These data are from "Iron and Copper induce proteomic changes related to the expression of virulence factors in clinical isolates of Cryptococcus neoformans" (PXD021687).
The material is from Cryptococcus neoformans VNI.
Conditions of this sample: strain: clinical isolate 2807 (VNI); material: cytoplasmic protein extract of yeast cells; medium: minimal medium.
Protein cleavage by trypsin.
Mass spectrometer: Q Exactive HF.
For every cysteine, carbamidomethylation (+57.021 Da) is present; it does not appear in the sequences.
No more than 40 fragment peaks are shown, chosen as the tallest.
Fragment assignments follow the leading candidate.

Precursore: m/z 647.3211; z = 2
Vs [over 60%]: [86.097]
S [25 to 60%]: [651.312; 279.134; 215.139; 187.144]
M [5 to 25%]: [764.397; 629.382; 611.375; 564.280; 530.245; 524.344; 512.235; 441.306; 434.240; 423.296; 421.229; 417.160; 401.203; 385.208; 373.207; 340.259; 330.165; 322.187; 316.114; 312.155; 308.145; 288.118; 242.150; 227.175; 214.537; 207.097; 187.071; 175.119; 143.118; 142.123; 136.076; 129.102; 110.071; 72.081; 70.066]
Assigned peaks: 175.119 y1 +R; 564.280 y4 +EM[+15.9949]I; 651.312 y5 +S; 764.397 y6 +I; 215.139 b2 +LT; 330.165 b3 +D; 401.203 b4 +A; 530.245 b5 +E; 312.155 b3-H2O; 512.235 b5-H2O; 187.144 a2; 373.207 a4; 187.071 DA internal; 288.118 TDA internal; 316.114 DAE internal; 417.160 TDAE internal; 86.097 imm. L/I
Interpretation: LTDAEISEM[+15.9949]IR, probability 99%
Modifications: oxidation on M9
Calculated mass: 1292.6282 Da
Mass error: -0.4 ppm
Taxon: Cryptococcus neoformans
Observed mass: 1292.628 Da
Stretches of unproven order: L1-T2, E8-I10